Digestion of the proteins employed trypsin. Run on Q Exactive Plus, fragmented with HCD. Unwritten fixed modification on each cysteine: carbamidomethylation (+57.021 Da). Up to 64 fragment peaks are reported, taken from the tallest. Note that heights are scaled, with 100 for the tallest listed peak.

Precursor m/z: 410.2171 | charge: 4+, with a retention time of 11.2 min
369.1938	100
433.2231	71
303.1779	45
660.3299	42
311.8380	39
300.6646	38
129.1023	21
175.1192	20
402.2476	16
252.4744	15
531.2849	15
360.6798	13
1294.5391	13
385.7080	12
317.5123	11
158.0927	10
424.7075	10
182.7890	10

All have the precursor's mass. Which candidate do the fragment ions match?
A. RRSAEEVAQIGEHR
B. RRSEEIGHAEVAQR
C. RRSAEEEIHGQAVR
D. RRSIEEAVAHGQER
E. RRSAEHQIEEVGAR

Candidate E: RRSAEHQIEEVGAR.

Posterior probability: 99%
Peaks accounted for:
- y(1), 175.1192
- y(3), 303.1779
- y(4), 402.2476
- y(5), 531.2849
- y(6), 660.3299
- b(5)++, 300.6646
- b(6)++, 369.1938
- b(7)++, 433.2231
- y(1)-NH3, 158.0927
- b(6)-NH3++, 360.6798
- b(7)-NH3++, 424.7075